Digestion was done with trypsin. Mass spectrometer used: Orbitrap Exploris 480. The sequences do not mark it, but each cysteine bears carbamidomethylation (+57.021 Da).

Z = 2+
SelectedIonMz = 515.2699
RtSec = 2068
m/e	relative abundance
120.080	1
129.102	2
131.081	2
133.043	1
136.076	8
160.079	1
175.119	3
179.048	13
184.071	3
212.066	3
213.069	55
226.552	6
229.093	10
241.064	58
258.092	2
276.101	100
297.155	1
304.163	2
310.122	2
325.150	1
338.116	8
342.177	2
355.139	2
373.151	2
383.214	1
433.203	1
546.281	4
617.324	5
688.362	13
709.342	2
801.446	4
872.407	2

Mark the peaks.
y(1)+ +R	175.119
y(2)+ +E	304.163
y(3)+ +E	433.203
y(5)+ +AL	617.324
y(6)+ +A	688.362
y(7)+ +I	801.446
b(2)+ +NN	229.093
b(3)+ +I	342.177
b(2)-NH3+	212.066
b(3)-NH3+	325.150

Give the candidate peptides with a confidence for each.
NNIAALEER
ID confidence: 0.99

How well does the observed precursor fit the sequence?
Expected m/z 515.2698; deviation +0.2 ppm.

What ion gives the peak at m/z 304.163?
Assignment for m/z 304.163: y(2)+, i.e. the last 2 residues (ER), charge 1+.

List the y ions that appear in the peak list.
y1, y2, y3, y5, y6 and y7.